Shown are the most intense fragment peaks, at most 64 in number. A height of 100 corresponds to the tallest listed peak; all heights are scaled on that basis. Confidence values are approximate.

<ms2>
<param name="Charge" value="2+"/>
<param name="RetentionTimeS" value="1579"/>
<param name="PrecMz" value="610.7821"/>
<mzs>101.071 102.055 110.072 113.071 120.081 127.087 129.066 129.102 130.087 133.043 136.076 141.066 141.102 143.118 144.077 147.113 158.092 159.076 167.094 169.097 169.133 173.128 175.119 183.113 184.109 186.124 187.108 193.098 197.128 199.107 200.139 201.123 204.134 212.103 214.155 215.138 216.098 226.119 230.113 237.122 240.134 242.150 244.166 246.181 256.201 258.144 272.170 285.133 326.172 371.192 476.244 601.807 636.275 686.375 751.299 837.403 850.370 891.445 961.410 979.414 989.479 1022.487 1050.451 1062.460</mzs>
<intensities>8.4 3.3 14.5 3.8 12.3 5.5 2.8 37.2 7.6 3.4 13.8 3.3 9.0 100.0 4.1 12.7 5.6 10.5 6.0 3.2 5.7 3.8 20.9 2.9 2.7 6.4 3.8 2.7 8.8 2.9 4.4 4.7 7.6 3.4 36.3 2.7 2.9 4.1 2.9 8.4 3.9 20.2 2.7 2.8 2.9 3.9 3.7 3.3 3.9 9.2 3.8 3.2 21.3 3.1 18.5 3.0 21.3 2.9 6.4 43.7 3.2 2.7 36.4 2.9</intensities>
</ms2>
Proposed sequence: (+57.02)-IAEVDC(+57.02)TAER (confidence 80%)
Peaks accounted for: 102.055: immonium E, 133.043: immonium C(cam), 143.118: a1, 158.092: y1-NH3, 175.119: y1, 214.155: a2, 242.150: b2, 371.192: b3, 476.244: y4, 636.275: y5, 751.299: y6, 850.370: y7, 961.410: y8-H2O, 979.414: y8, 1050.451: y9

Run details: Sampled organism(s): Equus caballus. Proteins were digested with trypsin. Fragment spectra were generated by HCD and measured on Q Exactive HF.